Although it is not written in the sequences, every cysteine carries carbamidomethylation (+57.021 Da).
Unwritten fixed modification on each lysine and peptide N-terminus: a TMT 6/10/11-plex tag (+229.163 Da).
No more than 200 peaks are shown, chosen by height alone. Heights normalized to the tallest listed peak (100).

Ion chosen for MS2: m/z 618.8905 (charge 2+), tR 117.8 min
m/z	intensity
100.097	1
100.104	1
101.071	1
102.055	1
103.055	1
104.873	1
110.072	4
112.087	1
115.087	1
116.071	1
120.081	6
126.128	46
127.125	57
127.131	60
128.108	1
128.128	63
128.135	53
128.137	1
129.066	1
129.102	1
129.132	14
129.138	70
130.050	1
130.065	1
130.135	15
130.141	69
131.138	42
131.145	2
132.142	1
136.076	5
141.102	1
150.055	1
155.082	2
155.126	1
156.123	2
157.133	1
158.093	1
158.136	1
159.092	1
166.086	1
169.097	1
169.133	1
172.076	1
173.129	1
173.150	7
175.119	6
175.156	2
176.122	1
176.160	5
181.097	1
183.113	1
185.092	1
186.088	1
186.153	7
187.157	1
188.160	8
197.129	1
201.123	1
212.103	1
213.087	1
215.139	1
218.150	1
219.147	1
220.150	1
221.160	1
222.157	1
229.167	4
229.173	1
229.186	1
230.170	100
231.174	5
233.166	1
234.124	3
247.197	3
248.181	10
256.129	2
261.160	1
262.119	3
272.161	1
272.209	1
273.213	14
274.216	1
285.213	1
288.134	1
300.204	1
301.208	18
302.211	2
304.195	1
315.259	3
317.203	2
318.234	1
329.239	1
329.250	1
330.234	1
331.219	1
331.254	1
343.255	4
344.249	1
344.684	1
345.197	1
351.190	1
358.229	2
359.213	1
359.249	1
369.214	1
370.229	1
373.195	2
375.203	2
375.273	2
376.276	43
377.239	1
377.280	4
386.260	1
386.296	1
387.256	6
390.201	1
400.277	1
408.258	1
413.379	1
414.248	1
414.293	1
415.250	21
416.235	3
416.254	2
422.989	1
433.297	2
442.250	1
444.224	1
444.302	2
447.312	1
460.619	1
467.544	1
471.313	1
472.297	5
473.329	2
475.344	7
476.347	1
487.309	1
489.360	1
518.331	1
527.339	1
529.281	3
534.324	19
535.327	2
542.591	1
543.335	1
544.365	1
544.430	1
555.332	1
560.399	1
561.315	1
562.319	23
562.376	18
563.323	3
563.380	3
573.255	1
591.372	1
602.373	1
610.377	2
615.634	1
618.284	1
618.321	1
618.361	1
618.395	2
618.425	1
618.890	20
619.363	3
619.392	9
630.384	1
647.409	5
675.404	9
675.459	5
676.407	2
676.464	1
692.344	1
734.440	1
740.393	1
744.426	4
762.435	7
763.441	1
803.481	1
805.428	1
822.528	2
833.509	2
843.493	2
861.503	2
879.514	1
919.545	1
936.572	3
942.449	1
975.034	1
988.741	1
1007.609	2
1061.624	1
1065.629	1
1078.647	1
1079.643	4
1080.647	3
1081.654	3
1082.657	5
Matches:
- ANFISVK (confident, 99%)
Mods: only the fixed ones | Formula: C52[13C]8H99N11[15N]2O14 | Calculated monoisotopic mass: 1235.7644 Da | Mass error: +1.7 ppm | Matched intensity: 83% | Bond coverage: 6 of 6 | Taxon: Emiliania huxleyi | Neutral mass: 1235.766 Da
Fragment matches:
376.276: y1+
475.344: y2+
562.376: y3+
675.459: y4+
822.528: y5+
936.572: y6+
301.208: b1+
415.250: b2+
562.319: b3+
675.404: b4+
762.435: b5+
861.503: b6+
359.249: y1-NH3+
544.365: y3-H2O+
919.545: y6-NH3+
744.426: b5-H2O+
843.493: b6-H2O+
273.213: a1+
387.256: a2+
534.324: a3+
647.409: a4+
734.440: a5+
833.509: a6+
610.377: precursor-NH3++
618.890: precursor++
173.129: int. IS-CO
183.113: int. IS-H2O
201.123: int. IS
233.166: int. FI-CO
234.124: int. NF-CO
261.160: int. FI
262.119: int. NF
375.203: int. NFI
120.081: immonium F
230.170: tag ion
126.128: reporter ion
127.125: reporter ion
127.131: reporter ion
128.128: reporter ion
128.135: reporter ion
128.137: reporter ion
129.132: reporter ion
129.138: reporter ion
130.135: reporter ion
130.141: reporter ion
131.138: reporter ion
131.145: reporter ion
132.142: reporter ion isotope
231.174: tag ion isotope
274.216: a1+ isotope
302.211: b1+ isotope
377.280: y1+ isotope
416.254: b2+ isotope
476.347: y2+ isotope
535.327: a3+ isotope
563.323: b3+ isotope
563.380: y3+ isotope
619.392: precursor++ isotope
676.407: b4+ isotope
676.464: y4+ isotope
763.441: b5+ isotope

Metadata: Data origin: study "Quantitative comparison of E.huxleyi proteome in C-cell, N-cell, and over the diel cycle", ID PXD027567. Organism(s): Emiliania huxleyi. The proteins were cleaved with trypsin. Instrument used: Q Exactive HF. Fragmentation used: HCD.